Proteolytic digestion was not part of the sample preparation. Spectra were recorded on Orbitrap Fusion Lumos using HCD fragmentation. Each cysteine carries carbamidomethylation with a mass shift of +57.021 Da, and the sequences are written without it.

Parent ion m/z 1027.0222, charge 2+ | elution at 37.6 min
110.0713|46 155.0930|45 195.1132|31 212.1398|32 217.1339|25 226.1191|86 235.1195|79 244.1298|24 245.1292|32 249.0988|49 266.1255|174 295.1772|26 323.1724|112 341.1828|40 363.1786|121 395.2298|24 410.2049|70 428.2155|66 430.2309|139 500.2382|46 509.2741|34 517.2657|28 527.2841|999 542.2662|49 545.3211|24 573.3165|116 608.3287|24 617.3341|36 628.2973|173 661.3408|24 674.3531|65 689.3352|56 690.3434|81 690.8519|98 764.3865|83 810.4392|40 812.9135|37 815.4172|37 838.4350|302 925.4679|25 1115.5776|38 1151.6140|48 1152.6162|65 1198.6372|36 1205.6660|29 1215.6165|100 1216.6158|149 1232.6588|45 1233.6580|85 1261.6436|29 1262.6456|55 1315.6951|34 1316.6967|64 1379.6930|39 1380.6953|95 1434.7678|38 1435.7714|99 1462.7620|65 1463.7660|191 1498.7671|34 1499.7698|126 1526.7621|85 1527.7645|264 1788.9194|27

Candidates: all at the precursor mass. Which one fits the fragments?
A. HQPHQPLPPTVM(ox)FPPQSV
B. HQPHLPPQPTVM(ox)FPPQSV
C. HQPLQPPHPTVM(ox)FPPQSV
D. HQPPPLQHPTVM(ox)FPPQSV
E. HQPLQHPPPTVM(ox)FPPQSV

Best fit: A

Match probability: 0.99
Assignments:
y5	527.2841
b7	838.4350
b2	266.1255
b5	628.2973
y11 isotope	1216.6158
y4	430.2309
b3	363.1786
int(PHQPL)	573.3165
int(PPQ)	323.1724
y11	1215.6165
int(QP)	226.1191
b13	1526.7621
b12 2+	690.3434
int(PH)	235.1195
int(PPQS)	410.2049
y6	674.3531
y11-CH4SO isotope	1152.6162
b13-CH4SO	1462.7620
int(PPTVM(ox)F)	689.3352
b2-NH3	249.0988
int(PPTVM(ox))	542.2662
y11-CH4SO	1151.6140
imm H	110.0713
b4	500.2382
b11	1232.6588
a7	810.4392
b12	1379.6930
b10-H2O	1115.5776
y5-H2O	509.2741
a13	1498.7671
b12-CH4SO	1315.6951
int(FP)	245.1292
int(PP)	195.1132
int(FP-CO)	217.1339
int(PPTV)	395.2298